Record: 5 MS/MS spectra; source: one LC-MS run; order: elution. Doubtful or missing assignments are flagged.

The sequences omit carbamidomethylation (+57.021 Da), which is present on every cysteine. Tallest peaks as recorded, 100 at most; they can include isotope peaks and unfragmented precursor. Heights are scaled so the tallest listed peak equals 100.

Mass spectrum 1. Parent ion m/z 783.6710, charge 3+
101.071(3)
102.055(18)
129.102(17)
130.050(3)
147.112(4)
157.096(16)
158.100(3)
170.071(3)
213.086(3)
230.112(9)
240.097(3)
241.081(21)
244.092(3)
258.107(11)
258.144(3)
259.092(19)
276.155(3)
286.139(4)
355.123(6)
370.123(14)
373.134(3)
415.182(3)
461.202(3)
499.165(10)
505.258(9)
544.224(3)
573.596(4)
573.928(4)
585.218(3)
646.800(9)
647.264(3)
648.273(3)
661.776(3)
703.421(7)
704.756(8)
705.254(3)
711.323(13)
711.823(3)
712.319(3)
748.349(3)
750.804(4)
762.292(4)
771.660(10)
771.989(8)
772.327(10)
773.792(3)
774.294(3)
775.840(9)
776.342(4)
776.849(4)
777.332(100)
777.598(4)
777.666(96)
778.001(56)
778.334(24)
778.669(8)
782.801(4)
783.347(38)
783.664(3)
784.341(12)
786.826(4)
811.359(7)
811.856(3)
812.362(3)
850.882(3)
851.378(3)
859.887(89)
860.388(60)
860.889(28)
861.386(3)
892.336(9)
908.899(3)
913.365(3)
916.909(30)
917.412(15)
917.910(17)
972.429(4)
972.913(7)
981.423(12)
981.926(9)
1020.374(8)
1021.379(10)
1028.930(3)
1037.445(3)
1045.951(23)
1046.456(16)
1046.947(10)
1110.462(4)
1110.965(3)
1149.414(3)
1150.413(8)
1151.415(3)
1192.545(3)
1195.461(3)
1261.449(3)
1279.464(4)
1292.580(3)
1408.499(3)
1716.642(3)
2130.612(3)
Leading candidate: QEEENPAEETGEEKQDTQEK via the M+1 peak [90%]
Chemical formula: C93H146N26O45
Organism: Homo sapiens
Measured neutral mass: 2347.991 Da (M+1 peak)
Order not shown by the fragments: T10-K14, Q15-D16
Peak assignments: 777.332 is p-H2O^3, 777.666 is p-H2O^3 13C, 859.887 is y(15)^2, 860.388 is y(15)^2 13C, 778.001 is p-H2O^3 13C2, 916.909 is y(16)^2, 860.889 is y(15)^2 13C2, 778.334 is p-H2O^3 13C3, 1045.951 is y(18)^2, 241.081 is b(2)-NH3, 259.092 is int(EE), 102.055 is imm(E), 129.102 is y(1)-H2O, 917.910 is y(16)^2 13C2, 1046.456 is y(18)^2 13C, 917.412 is y(16)^2 13C, 370.123 is b(3)-NH3, 711.323 is y(12)^2, 981.423 is y(17)^2, 258.107 is b(2), 499.165 is b(4)-NH3, 505.258 is y(4), 230.112 is a(2), 646.800 is y(11)^2, 775.840 is y(13)^2, 981.926 is y(17)^2 13C, 811.359 is y(14)^2, 972.913 is b(17)^2, 355.123 is int(EEN-H2O), 776.342 is y(13)^2 13C, 147.112 is y(1), 972.429 is y(17)-H2O^2, 776.849 is y(13)^2 13C2, 1110.462 is y(19)^2, 851.378 is y(15)-NH3^2, 812.362 is y(14)^2 13C2, 101.071 is a(1), 712.319 is y(12)^2 13C2, 240.097 is b(2)-H2O, 1110.965 is y(19)^2 13C, 850.882 is y(15)-H2O^2, 861.386 is y(15)^2 13C3, 913.365 is b(16)-H2O^2, 1292.580 is y(11), 373.134 is int(EEN), 711.823 is y(12)^2 13C, 258.144 is y(2)-H2O, 811.856 is y(14)^2 13C, 276.155 is y(2), 748.349 is y(6), 244.092 is int(EN), 1037.445 is y(18)-NH3^2

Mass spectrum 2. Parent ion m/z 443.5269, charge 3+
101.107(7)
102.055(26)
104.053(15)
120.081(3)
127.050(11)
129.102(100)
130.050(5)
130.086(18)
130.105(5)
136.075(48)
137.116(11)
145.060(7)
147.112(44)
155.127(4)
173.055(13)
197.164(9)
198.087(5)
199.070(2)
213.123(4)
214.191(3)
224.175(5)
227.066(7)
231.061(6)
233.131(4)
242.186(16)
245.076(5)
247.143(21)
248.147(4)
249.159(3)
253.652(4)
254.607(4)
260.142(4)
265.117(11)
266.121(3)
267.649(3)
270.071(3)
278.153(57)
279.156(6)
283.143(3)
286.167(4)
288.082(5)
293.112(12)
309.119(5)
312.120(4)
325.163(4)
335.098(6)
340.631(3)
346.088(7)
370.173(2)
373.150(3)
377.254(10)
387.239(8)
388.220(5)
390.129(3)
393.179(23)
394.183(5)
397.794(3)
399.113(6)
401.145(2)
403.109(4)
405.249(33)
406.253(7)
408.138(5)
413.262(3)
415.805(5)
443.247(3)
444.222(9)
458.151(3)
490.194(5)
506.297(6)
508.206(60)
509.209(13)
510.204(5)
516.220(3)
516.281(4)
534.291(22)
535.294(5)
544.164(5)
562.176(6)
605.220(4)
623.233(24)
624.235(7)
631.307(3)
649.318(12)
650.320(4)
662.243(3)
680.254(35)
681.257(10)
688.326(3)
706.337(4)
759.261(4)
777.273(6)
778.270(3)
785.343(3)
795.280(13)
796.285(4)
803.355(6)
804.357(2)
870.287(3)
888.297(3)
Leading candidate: KIYEDGDDDMK [99%]
Chemical formula: C55H85N13O23S
Precursor error: -1.0 ppm
Organism: Homo sapiens
Measured neutral mass: 1327.559 Da
Order not shown by the fragments: K1-I2
Peak assignments: 129.102 is y(1)-H2O, 508.206 is y(4), 278.153 is y(2), 136.075 is imm(Y), 147.112 is y(1), 680.254 is y(6), 405.249 is b(3), 102.055 is imm(E), 623.233 is y(5), 393.179 is y(3), 534.291 is b(4), 130.086 is y(1)-NH3, 242.186 is b(2), 104.053 is imm(M), 795.280 is y(7), 173.055 is int(DG), 509.209 is y(4) 13C, 649.318 is b(5), 293.112 is int(YE), 265.117 is int(YE-CO), 377.254 is a(3), 681.257 is y(6) 13C, 387.239 is b(3)-H2O, 346.088 is int(DDD), 227.066 is int(ED-H2O), 145.060 is int(DG-CO), 406.253 is b(3) 13C, 101.107 is a(1), 624.235 is y(5) 13C, 279.156 is y(2) 13C, 231.061 is int(DD), 777.273 is y(7)-H2O, 506.297 is a(4), 803.355 is b(7)-H2O, 408.138 is int(YED), 388.220 is b(3)-NH3, 535.294 is b(4) 13C, 490.194 is y(4)-H2O, 130.105 is y(1)-H2O 13C, 224.175 is b(2)-H2O, 245.076 is int(ED), 394.183 is y(3) 13C, 288.082 is int(DGD), 796.285 is y(7) 13C, 650.320 is b(5) 13C, 254.607 is y(4)^2, 312.120 is y(5)^2, 516.281 is b(4)-H2O, 325.163 is b(5)^2, 706.337 is b(6), 260.142 is y(2)-H2O, 403.109 is int(DGDD), 605.220 is y(5)-H2O, 214.191 is a(2), 631.307 is b(5)-H2O, 390.129 is int(YED-H2O), 778.270 is y(7)-H2O 13C, 688.326 is b(6)-H2O, 267.649 is b(4)^2, 266.121 is int(YE-CO) 13C, 662.243 is y(6)-H2O, 340.631 is y(6)^2, 804.357 is b(7)-H2O 13C

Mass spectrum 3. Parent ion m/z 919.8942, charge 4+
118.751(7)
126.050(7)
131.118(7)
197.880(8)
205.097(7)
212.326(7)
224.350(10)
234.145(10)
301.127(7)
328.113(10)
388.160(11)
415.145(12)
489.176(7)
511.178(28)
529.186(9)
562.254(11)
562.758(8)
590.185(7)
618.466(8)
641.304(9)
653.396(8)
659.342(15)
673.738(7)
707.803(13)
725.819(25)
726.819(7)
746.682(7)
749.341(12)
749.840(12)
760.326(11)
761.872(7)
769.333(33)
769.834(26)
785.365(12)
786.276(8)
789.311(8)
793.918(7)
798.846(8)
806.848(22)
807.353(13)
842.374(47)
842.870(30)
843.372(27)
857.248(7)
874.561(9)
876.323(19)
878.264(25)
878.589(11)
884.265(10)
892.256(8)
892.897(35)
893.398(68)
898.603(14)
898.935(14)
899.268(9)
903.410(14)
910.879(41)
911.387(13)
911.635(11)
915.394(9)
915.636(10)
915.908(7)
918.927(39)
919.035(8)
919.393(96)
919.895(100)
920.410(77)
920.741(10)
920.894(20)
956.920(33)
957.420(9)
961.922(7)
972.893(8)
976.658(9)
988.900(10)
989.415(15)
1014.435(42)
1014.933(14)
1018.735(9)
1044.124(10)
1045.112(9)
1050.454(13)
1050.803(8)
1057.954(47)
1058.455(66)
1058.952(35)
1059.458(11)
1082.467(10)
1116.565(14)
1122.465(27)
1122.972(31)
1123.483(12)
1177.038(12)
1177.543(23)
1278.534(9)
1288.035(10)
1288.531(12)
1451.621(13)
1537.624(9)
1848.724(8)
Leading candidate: DPDSNPYSLLDN(+0.98)TESDQTADTDASESHHSTNRR [55%]; alternatively DPDSNPYSLLDNTESDQTADTDASESHHSTNRR via the M+1 peak [40%]
Organism: Homo sapiens
Measured neutral mass: 3675.548 Da
Peak assignments (first sequence): 919.895 is p^4, 893.398 is y(16)^2 13C, 1058.455 is y(19)^2 13C, 842.374 is y(15)^2, 1057.954 is y(19)^2, 1014.435 is y(18)^2, 892.897 is y(16)^2, 1058.952 is y(19)^2 13C2, 956.920 is y(17)^2, 1122.972 is y(20)^2 13C, 842.870 is y(15)^2 13C, 511.178 is b(5)-H2O, 1122.465 is y(20)^2, 843.372 is y(15)^2 13C2, 806.848 is y(14)^2, 876.323 is b(8), 989.415 is b(9), 1014.933 is y(18)^2 13C, 807.353 is y(14)^2 13C, 415.145 is b(4), 749.341 is y(13)^2, 1123.483 is y(20)^2 13C2, 749.840 is y(13)^2 13C, 1288.531 is y(23)^2 13C, 1059.458 is y(19)^2 13C3, 328.113 is b(3), 1288.035 is y(23)^2, 915.636 is p-NH3^4, 641.304 is y(11)^2, 915.394 is p-H2O^4, 957.420 is y(17)^2 13C, 529.186 is b(5), 789.311 is b(7)

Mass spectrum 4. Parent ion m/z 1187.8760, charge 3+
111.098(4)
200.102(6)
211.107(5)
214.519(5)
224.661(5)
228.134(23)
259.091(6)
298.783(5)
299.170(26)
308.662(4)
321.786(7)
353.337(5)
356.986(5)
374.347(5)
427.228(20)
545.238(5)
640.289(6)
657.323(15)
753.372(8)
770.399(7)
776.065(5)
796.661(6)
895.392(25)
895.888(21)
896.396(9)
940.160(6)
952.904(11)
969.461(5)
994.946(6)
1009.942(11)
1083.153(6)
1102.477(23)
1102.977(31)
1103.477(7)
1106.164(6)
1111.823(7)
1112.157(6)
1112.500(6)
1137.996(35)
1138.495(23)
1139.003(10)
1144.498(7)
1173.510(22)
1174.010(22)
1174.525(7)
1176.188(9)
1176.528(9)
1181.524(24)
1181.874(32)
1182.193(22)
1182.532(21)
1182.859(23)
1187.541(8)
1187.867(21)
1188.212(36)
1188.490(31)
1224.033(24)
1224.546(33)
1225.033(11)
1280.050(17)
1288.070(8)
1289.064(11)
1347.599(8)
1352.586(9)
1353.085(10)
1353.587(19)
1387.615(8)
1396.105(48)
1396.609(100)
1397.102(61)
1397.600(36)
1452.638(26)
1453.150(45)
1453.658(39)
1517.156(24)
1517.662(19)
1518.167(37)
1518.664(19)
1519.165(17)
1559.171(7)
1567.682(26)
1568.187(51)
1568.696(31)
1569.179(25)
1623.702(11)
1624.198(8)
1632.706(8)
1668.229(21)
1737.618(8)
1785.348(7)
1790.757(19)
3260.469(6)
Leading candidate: LNAQTEISEQTAAGELDGGNDVSDLHSSEETNTK via the M+1 peak [90%]
Chemical formula: C143H230N42O64
Organism: Homo sapiens
Measured neutral mass: 3560.606 Da (M+1 peak)
Order not shown by the fragments: L1-N2, G14-L16, D17-V22, S23-H26, S27-K34
Peak assignments: 1396.609 is y(27)^2 13C, 1397.102 is y(27)^2 13C2, 1568.187 is y(30)^2 13C, 1396.105 is y(27)^2, 1453.150 is y(28)^2 13C, 1453.658 is y(28)^2 13C2, 1518.167 is y(29)^2 13C2, 1397.600 is y(27)^2 13C3, 1188.212 is p^3 13C2, 1137.996 is y(22)^2, 1181.874 is p-NH3^3, 1102.977 is y(21)^2 13C, 1568.696 is y(30)^2 13C2, 299.170 is b(3), 1452.638 is y(28)^2, 1567.682 is y(30)^2, 895.392 is y(8), 1224.033 is y(24)^2, 1181.524 is p-H2O^3, 1517.156 is y(29)^2, 228.134 is b(2), 1138.495 is y(22)^2 13C, 1102.477 is y(21)^2, 1174.010 is y(23)^2 13C, 1173.510 is y(23)^2, 1187.867 is p^3 13C, 427.228 is b(4), 1518.664 is y(29)^2 13C3, 1353.587 is y(26)^2 13C2, 1517.662 is y(29)^2 13C, 657.323 is b(6), 952.904 is y(18)^2, 1353.085 is y(26)^2 13C, 1139.003 is y(22)^2 13C2, 1352.586 is y(26)^2, 896.396 is y(8) 13C, 753.372 is b(7)-NH3, 1347.599 is y(12), 1187.541 is p^3, 1288.070 is y(25)^2, 1559.171 is y(30)-NH3^2, 1111.823 is y(32)^3, 1103.477 is y(21)^2 13C2, 770.399 is b(7), 1112.500 is y(32)^3 13C2, 200.102 is int(AQ), 1112.157 is y(32)^3 13C, 259.091 is int(EE), 640.289 is b(6)-NH3, 211.107 is b(2)-NH3, 969.461 is b(9)-NH3

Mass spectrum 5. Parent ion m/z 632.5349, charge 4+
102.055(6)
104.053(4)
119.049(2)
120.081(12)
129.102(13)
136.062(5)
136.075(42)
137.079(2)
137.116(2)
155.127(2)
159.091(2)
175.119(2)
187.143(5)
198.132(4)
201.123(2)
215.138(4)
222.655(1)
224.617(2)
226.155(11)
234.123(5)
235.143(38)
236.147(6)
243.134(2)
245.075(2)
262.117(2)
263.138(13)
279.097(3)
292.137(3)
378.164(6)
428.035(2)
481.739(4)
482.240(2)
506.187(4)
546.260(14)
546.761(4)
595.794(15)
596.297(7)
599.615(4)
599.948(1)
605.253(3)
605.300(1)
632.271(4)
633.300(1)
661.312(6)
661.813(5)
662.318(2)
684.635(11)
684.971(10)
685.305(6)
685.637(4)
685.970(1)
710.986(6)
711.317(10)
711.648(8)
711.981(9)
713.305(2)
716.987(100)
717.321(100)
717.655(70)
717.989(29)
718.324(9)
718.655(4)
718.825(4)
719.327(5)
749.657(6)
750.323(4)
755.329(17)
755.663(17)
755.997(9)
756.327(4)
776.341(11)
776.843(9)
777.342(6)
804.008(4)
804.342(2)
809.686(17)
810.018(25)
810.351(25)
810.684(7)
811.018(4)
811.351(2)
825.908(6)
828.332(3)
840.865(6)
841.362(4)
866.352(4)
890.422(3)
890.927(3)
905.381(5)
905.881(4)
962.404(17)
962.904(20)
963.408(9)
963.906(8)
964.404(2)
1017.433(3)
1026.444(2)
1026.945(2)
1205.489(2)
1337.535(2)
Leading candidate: VYDPKNEEDDMVEMEEERLR via the M+1 peak [90%]
Chemical formula: C104H164N28O41S2
Organism: Homo sapiens
Measured neutral mass: 2526.110 Da (M+1 peak)
Order not shown by the fragments: M14-E17, R18-L19
Peak assignments: 717.321 is y(17)^3 13C, 716.987 is y(17)^3, 717.655 is y(17)^3 13C2, 136.075 is imm(Y), 235.143 is a(2), 717.989 is y(17)^3 13C3, 810.351 is y(19)^3 13C2, 810.018 is y(19)^3 13C, 962.904 is y(15)^2 13C, 962.404 is y(15)^2, 809.686 is y(19)^3, 755.329 is y(18)^3, 755.663 is y(18)^3 13C, 595.794 is y(9)^2, 546.260 is y(8)^2, 263.138 is b(2), 776.341 is y(12)^2, 226.155 is int(PK), 684.635 is y(16)^3, 684.971 is y(16)^3 13C, 755.997 is y(18)^3 13C2, 963.408 is y(15)^2 13C2, 776.843 is y(12)^2 13C, 963.906 is y(15)^2 13C3, 596.297 is y(9)^2 13C, 810.684 is y(19)^3 13C3, 840.865 is y(13)^2, 685.305 is y(16)^3 13C2, 236.147 is a(2) 13C, 378.164 is b(3), 777.342 is y(12)^2 13C2, 661.312 is y(10)^2, 102.055 is imm(E), 661.813 is y(10)^2 13C, 905.381 is y(14)^2, 481.739 is y(7)^2, 756.327 is y(18)^3 13C3, 905.881 is y(14)^2 13C, 104.053 is imm(M), 546.761 is y(8)^2 13C, 841.362 is y(13)^2 13C, 685.637 is y(16)^3 13C3, 279.097 is int(YD), 137.079 is imm(Y) 13C, 713.305 is int(PKNEED), 1205.489 is b(10), 1026.444 is y(16)^2, 482.240 is y(7)^2 13C, 245.075 is int(ED), 175.119 is y(1), 1026.945 is y(16)^2 13C, 662.318 is y(10)^2 13C2, 222.655 is y(3)^2

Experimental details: Organism: Homo sapiens. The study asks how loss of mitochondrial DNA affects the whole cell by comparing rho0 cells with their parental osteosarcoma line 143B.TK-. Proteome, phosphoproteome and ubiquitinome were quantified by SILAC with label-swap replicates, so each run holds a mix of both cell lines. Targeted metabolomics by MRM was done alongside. The protein sample was treated with trypsin for digestion. Fragmented using HCD.